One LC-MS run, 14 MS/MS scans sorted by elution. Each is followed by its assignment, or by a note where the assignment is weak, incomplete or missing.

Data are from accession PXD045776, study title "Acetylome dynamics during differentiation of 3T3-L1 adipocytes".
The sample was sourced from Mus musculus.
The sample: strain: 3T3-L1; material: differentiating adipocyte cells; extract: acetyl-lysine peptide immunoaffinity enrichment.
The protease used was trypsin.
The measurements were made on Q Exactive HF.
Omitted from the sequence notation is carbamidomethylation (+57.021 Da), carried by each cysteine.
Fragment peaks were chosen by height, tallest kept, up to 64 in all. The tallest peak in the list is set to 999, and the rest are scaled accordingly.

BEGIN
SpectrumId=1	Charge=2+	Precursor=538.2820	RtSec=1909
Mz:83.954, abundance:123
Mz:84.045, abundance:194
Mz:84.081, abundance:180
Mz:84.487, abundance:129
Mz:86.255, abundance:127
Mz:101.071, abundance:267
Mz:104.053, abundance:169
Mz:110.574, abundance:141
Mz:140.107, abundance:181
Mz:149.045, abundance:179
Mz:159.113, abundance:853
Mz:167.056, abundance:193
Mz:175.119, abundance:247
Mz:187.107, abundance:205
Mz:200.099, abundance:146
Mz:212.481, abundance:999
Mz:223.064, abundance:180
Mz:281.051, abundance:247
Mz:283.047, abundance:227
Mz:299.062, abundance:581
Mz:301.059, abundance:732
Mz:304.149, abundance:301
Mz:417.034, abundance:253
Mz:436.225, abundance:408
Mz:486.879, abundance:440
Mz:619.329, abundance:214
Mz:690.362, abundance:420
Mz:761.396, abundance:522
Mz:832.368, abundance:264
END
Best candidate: SVQAAMEK(prop)R (high, 85%)
Backbone bonds with an ion: 5 of 8; From protein: Delta(3,5)-Delta(2,4)-dienoyl-CoA isomerase, mitochondrial (Ech1, O35459); Protein positions: 309-317; Order not shown by the fragments: S1-V2, M6-K8
Ion assignments: y(1) at 175.119; y(4) at 619.329; y(5) at 690.362; y(6) at 761.396; b(2) at 187.107; y(7)-H2O 2+ at 436.225; a(2) at 159.113; imm(E-H2O) at 84.045; imm(Q) at 101.071; imm(M) at 104.053

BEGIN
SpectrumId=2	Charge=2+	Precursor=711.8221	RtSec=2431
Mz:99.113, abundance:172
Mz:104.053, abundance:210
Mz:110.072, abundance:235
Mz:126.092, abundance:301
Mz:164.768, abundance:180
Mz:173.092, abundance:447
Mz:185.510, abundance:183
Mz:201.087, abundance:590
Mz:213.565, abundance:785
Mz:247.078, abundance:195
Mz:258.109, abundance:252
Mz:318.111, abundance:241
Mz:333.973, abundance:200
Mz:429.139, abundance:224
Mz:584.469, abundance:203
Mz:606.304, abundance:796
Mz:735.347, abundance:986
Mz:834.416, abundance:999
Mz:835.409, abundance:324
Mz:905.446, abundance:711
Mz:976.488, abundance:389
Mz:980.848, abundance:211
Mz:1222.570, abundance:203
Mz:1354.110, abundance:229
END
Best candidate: AEMDAAVESCK(prop)R (high, 90%)
Backbone bonds with an ion: 6 of 11; From protein: Methylmalonate-semialdehyde/malonate-semialdehyde dehydrogenase [acylating], mitochondrial (Aldh6a1, Q9EQ20); Protein positions: 77-88; Order not shown by the fragments: A1-E2, M3-D4, S9-R12
Ion assignments: y(4) at 606.304; y(5) at 735.347; y(6) at 834.416; y(7) at 905.446; y(8) at 976.488; b(2) at 201.087; a(2) at 173.092; int DAA at 258.109; int MDA at 318.111; imm(M) at 104.053

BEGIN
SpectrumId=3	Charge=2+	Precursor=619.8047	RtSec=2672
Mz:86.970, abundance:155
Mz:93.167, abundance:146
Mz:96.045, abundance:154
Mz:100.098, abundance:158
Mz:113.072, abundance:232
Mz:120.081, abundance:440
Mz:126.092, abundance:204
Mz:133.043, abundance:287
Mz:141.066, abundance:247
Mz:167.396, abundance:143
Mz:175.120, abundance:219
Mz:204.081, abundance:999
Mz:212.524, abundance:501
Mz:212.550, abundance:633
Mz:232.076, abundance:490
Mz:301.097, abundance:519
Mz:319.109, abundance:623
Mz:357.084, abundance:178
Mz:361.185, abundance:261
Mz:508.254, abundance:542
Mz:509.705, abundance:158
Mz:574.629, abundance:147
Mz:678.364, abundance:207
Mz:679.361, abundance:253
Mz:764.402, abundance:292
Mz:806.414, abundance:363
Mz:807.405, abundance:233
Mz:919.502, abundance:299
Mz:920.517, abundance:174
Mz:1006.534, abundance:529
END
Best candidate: CASIQK(ac)FGER with an M+1 precursor (high, 85%); or CASLQK(ac)FGER with an M+1 precursor (very low, 15%)
Backbone bonds with an ion: 7 of 9; Order not shown by the fragments: C1-A2, G8-E9
Ion assignments, assuming the first: y(1) at 175.120; y(3) at 361.185; y(4) at 508.254; y(5) at 678.364; y(6) at 806.414; y(7) at 919.502; y(8) at 1006.534; b(2) at 232.076; b(3) at 319.109; b(3)-H2O at 301.097; a(1) at 133.043; a(2) at 204.081; imm(F) at 120.081; imm(K(ac)-NH3) at 126.092

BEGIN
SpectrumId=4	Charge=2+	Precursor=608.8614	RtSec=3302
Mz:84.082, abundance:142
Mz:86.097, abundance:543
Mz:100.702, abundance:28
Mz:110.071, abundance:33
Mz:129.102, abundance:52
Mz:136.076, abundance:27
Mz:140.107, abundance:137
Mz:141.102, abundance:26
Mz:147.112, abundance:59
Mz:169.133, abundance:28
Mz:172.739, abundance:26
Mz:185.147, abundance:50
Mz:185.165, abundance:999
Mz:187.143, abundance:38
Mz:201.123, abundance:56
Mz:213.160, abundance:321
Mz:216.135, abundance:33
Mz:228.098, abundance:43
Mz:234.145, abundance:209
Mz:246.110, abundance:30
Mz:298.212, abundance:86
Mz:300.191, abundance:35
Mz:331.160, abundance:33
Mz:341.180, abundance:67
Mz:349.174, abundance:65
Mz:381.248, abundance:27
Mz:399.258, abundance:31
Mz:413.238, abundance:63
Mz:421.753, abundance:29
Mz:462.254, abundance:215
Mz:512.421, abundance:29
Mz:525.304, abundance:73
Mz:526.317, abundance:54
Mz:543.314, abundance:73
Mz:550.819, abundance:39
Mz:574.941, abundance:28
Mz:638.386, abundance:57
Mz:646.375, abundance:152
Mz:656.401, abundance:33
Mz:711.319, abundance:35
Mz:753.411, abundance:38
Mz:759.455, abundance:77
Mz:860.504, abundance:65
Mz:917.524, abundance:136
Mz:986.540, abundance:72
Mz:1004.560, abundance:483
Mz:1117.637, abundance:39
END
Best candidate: VLSGTLK(prop)LDSK (high, 90%)
Backbone bonds with an ion: 10 of 10; From protein: Ethylmalonyl-CoA decarboxylase (Echdc1, Q9D9V3); Protein positions: 226-236; Order not shown by the fragments: none
Ion assignments: y(1) at 147.112; y(2) at 234.145; y(3) at 349.174; y(4) at 462.254; y(5) at 646.375; y(6) at 759.455; y(7) at 860.504; y(8) at 917.524; y(9) at 1004.560; y(10) at 1117.637; b(2) at 213.160; b(3) at 300.191; y(1)-H2O at 129.102; y(2)-H2O at 216.135; y(3)-H2O at 331.160; y(7)-H2O 2+ at 421.753; y(9)-H2O at 986.540; y(10)-NH3 2+ at 550.819; a(2) at 185.165; int LS at 201.123; int SGT-H2O at 228.098; int SGT at 246.110; int LK(prop) at 298.212; int TLK(prop)-H2O at 381.248; int TLK(prop) at 399.258; int K(prop)LD at 413.238; imm(K-NH3) at 84.082; imm(L/I) at 86.097

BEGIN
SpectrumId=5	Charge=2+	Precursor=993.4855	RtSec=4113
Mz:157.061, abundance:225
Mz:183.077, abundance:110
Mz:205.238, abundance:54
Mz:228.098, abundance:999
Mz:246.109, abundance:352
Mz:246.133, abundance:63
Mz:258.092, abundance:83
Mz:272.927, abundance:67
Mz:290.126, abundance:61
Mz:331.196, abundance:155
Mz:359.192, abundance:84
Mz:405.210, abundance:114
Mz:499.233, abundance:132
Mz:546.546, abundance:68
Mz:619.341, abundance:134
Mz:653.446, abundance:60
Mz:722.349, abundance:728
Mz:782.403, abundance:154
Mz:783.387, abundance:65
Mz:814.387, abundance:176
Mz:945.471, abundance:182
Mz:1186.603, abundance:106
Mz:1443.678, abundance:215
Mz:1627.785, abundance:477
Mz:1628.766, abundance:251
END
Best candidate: SSAIPSPCGK(prop)YYTLNGSK (low, 40%)
Ion assignments: y(4) at 405.210; y(6) at 619.341; y(7) at 782.403; y(8) at 945.471; y(10) at 1186.603; y(12) at 1443.678; y(12) 2+ at 722.349; y(14) at 1627.785; y(14) 2+ at 814.387; b(3) at 246.109; b(4) at 359.192; b(2)-H2O at 157.061; b(3)-H2O at 228.098; a(4) at 331.196; int PC at 258.092; int PCGK(prop) at 499.233

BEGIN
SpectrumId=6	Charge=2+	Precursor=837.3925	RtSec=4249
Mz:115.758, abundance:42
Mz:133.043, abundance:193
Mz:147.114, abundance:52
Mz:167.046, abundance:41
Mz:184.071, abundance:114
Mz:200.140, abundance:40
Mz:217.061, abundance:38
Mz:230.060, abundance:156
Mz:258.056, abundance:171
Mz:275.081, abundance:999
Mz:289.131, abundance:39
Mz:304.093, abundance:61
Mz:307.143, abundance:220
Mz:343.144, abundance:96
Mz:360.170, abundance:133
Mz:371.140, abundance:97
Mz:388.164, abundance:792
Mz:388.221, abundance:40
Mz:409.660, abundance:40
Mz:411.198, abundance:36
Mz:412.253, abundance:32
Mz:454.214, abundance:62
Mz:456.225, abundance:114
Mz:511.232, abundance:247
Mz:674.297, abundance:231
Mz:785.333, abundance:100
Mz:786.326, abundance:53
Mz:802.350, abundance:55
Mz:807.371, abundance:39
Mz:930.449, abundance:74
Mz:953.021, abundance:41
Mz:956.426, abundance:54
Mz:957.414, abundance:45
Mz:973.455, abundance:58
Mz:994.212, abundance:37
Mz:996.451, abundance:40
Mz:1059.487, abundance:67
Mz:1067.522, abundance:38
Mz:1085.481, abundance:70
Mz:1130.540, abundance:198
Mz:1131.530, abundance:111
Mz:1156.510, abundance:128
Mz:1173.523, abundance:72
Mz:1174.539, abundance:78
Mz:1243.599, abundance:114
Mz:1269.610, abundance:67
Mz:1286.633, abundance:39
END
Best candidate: CNLLAEK(carb)QYGFCK (high, 85%)
Backbone bonds with an ion: 10 of 12; From protein: Alpha-2-HS-glycoprotein (AHSG, P12763); Protein positions: 219-231; Order not shown by the fragments: C1-N2, A5-E6
Ion assignments: y(1) at 147.114; y(2) at 307.143; y(3) at 454.214; y(4) at 511.232; y(5) at 674.297; y(6) at 802.350; y(7) at 973.455; y(9) at 1173.523; y(10) at 1286.633; b(2) at 275.081; b(3) at 388.164; y(2)-H2O at 289.131; y(6)-NH3 at 785.333; y(7)-NH3 at 956.426; y(8)-NH3 at 1085.481; y(9)-NH3 at 1156.510; y(10)-NH3 at 1269.610; b(2)-NH3 at 258.056; b(3)-NH3 at 371.140; a(1) at 133.043; a(3) at 360.170; int NLLA at 412.253

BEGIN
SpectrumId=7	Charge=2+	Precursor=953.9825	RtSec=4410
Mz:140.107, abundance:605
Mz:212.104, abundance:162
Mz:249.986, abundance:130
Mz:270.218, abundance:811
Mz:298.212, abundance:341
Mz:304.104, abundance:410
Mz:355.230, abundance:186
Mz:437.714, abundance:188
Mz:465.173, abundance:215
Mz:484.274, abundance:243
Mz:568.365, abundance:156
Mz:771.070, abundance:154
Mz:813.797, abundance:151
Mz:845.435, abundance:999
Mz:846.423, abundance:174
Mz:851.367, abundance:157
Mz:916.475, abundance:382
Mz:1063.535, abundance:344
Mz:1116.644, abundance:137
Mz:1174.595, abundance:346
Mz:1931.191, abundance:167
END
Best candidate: K(prop)LGESCIFAPANVTSEK (low, 40%)
Ion assignments: y(8) at 845.435; y(9) at 916.475; y(10) at 1063.535; b(2) at 298.212; b(3) at 355.230; b(4) at 484.274; a(2) at 270.218

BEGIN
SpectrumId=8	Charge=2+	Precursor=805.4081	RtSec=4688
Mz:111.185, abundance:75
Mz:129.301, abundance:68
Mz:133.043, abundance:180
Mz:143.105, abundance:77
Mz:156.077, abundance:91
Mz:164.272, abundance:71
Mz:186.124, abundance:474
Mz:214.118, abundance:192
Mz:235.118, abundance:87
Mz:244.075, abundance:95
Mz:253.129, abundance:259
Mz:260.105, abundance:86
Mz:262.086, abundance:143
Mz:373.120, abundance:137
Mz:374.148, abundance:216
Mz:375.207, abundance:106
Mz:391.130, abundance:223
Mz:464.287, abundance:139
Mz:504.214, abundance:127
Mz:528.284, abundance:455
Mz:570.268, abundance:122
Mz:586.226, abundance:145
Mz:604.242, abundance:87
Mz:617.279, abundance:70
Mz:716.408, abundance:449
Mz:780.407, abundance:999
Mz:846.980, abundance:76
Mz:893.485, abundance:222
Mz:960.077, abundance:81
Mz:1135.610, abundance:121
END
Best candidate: NVCTELLPIM(ox)K(ac)PH (very high, 99%)
Backbone bonds with an ion: 9 of 12; From protein: Carbonyl reductase [NADPH] 3 (Cbr3, Q8K354); Protein positions: 120-132; Order not shown by the fragments: N1-V2, P8-I9, M10-K11
Ion assignments: y(1) at 156.077; y(2) at 253.129; y(4) at 570.268; y(6) at 780.407; y(7) at 893.485; y(9) at 1135.610; b(2) at 214.118; b(3) at 374.148; b(5) at 604.242; y(2)-H2O at 235.118; y(6)-CH4SO at 716.408; b(5)-H2O at 586.226; a(2) at 186.124; int CT-H2O at 244.075; int VC at 260.105; int CT at 262.086; int CTE-H2O at 373.120; int CTE at 391.130; int CTEL at 504.214; int PIM(ox)K(ac) at 528.284; imm(C(cam)) at 133.043

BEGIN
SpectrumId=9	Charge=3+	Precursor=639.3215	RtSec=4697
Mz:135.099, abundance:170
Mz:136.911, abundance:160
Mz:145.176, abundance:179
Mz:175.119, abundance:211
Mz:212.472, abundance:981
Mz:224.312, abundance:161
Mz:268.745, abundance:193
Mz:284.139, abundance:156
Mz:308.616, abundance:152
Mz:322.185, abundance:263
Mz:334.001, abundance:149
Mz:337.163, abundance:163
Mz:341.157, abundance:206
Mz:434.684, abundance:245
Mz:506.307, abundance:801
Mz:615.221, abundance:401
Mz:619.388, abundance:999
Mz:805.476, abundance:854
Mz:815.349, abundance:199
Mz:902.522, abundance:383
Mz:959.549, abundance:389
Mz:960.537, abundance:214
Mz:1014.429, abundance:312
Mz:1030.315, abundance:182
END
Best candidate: CTTDHISAAGPWLK(prop)FR (high, 90%)
Backbone bonds with an ion: 9 of 15; From protein: Aconitate hydratase, mitochondrial (Aco2, Q99KI0); Protein positions: 592-607; Order not shown by the fragments: C1-H5, I6-S7
Ion assignments: y(1) at 175.119; y(2) at 322.185; y(3) at 506.307; y(4) at 619.388; y(5) at 805.476; y(6) at 902.522; y(7) at 959.549; b(5) at 615.221; b(7) at 815.349; b(10) at 1014.429; b(8)-H2O 2+ at 434.684; int PW at 284.139

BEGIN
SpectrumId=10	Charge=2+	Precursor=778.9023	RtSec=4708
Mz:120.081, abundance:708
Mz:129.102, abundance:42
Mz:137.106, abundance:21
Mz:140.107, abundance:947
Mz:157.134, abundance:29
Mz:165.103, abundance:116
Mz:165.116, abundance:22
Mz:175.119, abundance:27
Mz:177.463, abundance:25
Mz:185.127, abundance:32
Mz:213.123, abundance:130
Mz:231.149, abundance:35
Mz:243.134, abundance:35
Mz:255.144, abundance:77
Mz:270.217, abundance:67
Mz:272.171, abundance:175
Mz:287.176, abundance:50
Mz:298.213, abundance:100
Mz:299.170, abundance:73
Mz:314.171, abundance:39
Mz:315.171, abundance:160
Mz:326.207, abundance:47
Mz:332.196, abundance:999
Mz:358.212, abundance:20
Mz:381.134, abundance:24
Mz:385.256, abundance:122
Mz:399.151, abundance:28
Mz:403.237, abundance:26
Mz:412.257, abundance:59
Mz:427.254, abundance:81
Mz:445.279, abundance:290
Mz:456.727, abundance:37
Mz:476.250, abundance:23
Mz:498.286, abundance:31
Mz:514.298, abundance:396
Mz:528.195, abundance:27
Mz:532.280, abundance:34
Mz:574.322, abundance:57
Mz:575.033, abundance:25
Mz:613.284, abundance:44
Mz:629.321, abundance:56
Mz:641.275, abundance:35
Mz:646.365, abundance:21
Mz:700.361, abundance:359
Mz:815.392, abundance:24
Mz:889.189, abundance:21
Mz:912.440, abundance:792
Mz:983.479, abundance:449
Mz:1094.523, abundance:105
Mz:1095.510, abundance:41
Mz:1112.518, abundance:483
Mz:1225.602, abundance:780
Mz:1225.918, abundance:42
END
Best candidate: FK(prop)LEAPDADELPR (high, 90%)
Backbone bonds with an ion: 11 of 12; From protein: Aconitate hydratase, mitochondrial (Aco2, Q99KI0); Protein positions: 522-534; Order not shown by the fragments: F1-K2
Ion assignments: y(1) at 175.119; y(2) at 272.171; y(3) at 385.256; y(4) at 514.298; y(5) at 629.321; y(6) at 700.361; y(7) at 815.392; y(8) at 912.440; y(8) 2+ at 456.727; y(9) at 983.479; y(10) at 1112.518; y(11) at 1225.602; b(2) at 332.196; b(3) at 445.279; b(4) at 574.322; y(2)-NH3 at 255.144; b(2)-NH3 at 315.171; int LE at 243.134; int K(prop)L-CO at 270.217; int K(prop)L at 298.213; int LEA at 314.171; int PDAD at 399.151; int K(prop)LE at 427.254; int PDADE at 528.195; int PDADEL at 641.275; imm(F) at 120.081

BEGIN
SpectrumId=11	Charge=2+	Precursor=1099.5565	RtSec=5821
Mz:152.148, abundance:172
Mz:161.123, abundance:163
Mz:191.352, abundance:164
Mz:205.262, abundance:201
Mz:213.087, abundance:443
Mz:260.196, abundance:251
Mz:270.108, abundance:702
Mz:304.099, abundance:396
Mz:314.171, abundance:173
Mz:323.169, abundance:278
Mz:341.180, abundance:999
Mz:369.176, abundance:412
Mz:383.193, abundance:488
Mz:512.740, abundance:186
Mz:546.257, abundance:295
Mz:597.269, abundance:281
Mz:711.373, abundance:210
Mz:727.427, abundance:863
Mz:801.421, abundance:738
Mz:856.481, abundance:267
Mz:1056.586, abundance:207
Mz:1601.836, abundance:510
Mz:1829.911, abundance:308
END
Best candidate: PDGVPMPDK(ac)YSLEPVAAELK (high, 90%)
Backbone bonds with an ion: 8 of 19; From protein: Phosphoglycerate kinase 1 (Pgk1, P09411); Protein positions: 67-86; Order not shown by the fragments: P1-D2, P5-M6, P7-Y10, S11-L12, P14-E18, L19-K20
Ion assignments: y(2) at 260.196; y(7) at 727.427; y(8) at 856.481; y(10) at 1056.586; y(14) at 1601.836; y(14) 2+ at 801.421; y(16) at 1829.911; b(2) at 213.087; b(3) at 270.108; b(4) at 369.176; b(6) at 597.269; a(4) at 341.180; int AEL at 314.171; int PDK(ac) at 383.193; int PDK(ac)Y at 546.257

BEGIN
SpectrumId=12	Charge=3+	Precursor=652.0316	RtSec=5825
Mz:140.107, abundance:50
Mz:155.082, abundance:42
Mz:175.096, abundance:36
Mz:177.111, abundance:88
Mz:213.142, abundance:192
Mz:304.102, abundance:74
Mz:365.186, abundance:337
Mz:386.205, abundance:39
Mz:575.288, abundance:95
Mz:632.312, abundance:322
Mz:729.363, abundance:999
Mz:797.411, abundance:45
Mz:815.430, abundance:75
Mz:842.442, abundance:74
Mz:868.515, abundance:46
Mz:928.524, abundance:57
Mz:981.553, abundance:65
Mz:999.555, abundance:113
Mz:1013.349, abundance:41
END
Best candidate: MGLVETK(prop)LAIIPGGGGTQR (low, 40%)
Ion assignments: y(6) at 575.288; y(7) at 632.312; y(8) at 729.363; y(8) 2+ at 365.186; y(9) at 842.442; b(7) at 815.430; b(8) at 928.524; b(9) at 999.555; b(7)-H2O at 797.411; b(9)-H2O at 981.553; int PG at 155.082

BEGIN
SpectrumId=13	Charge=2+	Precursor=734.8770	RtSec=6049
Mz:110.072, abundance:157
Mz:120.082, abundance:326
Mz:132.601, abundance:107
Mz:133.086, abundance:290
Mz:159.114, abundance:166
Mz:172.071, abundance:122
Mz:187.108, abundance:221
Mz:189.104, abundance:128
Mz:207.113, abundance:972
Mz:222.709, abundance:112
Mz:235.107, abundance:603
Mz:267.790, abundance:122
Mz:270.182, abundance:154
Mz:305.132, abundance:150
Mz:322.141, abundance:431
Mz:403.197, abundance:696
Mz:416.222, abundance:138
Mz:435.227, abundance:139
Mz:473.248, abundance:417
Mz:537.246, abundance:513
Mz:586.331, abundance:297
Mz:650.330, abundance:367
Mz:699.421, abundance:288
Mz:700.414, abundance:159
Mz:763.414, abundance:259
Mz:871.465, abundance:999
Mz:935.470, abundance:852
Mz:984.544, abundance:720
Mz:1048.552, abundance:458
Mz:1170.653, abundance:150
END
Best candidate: SFSVLGDILGSAM(ox)R (very high, 99%)
Backbone bonds with an ion: 7 of 13; From protein: Alpha-2-macroglobulin (A2M, Q7SIH1); Protein positions: 984-997; Order not shown by the fragments: S1-F2, G6-D7, G10-R14
Ion assignments: y(5) at 537.246; y(6) at 650.330; y(7) at 763.414; y(9) at 935.470; y(10) at 1048.552; b(2) at 235.107; b(3) at 322.141; y(2)-NH3 at 305.132; y(4)-CH4SO at 416.222; y(5)-CH4SO at 473.248; y(6)-CH4SO at 586.331; y(7)-CH4SO at 699.421; y(9)-CH4SO at 871.465; y(10)-CH4SO at 984.544; y(12)-CH4SO at 1170.653; b(4)-H2O at 403.197; a(2) at 207.113; int SV-CO at 159.114; int SV at 187.108; int VLG at 270.182; imm(F) at 120.082

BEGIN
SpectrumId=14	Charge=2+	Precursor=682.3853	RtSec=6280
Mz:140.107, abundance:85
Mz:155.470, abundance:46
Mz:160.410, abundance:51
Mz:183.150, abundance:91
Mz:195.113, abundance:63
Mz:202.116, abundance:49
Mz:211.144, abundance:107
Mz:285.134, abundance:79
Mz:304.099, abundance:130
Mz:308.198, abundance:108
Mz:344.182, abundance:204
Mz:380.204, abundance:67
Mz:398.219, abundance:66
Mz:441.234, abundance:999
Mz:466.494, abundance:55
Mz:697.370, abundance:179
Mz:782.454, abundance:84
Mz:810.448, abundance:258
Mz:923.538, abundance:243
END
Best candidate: HFIDK(prop)LLPPID (high, 90%)
Backbone bonds with an ion: 6 of 10; From protein: Acyl-protein thioesterase 1 (Lypla1, P97823); Protein positions: 220-230; Order not shown by the fragments: H1-F2, D4-K5, P9-D11
Ion assignments: y(3) at 344.182; y(4) at 441.234; b(2) at 285.134; b(3) at 398.219; b(5) at 697.370; b(6) at 810.448; b(7) at 923.538; b(3)-H2O at 380.204; a(6) at 782.454; int LP-CO at 183.150; int PP at 195.113; int LP at 211.144; int LPP at 308.198